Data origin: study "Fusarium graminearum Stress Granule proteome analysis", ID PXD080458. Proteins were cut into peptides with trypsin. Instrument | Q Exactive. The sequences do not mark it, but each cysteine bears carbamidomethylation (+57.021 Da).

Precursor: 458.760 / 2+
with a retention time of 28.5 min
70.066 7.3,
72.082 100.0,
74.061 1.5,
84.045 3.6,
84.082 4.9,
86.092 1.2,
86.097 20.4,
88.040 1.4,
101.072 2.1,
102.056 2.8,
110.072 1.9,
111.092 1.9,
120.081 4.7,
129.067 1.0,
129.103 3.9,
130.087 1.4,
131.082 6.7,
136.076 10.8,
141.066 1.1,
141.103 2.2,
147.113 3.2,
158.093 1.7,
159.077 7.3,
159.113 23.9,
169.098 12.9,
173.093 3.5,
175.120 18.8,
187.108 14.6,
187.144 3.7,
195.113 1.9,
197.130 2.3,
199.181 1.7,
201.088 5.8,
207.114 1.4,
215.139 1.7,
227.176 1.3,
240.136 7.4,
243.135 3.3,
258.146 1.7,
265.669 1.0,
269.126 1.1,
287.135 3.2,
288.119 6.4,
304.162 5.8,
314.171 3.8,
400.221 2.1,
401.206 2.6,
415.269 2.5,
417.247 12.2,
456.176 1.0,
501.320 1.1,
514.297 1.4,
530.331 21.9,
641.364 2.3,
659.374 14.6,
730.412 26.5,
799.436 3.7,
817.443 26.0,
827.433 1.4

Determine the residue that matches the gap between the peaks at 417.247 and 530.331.
Delta = 113.084; match: leucine or isoleucine (L/I) (residue mass 113.084).

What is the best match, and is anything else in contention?
- VSAELIER, probability 0.99

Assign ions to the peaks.
immonium V at 72.082; y6 at 730.412; y7 at 817.443; a2 at 159.113; y4 at 530.331; immonium L/I at 86.097; y1 at 175.120; b2 at 187.108; y5 at 659.374; b2-18 at 169.098; y3 at 417.247; b3-18 at 240.136; int(SA) at 159.077; int(SA-28) at 131.082; int(SAE) at 288.119; y2 at 304.162; int(AE) at 201.088; int(AEL) at 314.171; y7-18 at 799.436; immonium E-18 at 84.045; int(AE-28) at 173.093; int(EL) at 243.135; y2-17 at 287.135; immonium E at 102.056; int(SAEL) at 401.206; y5-18 at 641.364; y3-17 at 400.221; int(LI-28) at 199.181; y1-17 at 158.093; b3 at 258.146; int(EL-28) at 215.139; int(LI) at 227.176; int(SA-18) at 141.066; y4^2 at 265.669

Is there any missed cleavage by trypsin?
The peptide contains none.

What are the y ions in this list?
y1, y2, y3, y4, y5, y6 and y7.

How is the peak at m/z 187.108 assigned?
m/z 187.108 is identified as b2, representing the first 2 residues (VS), charge 1+.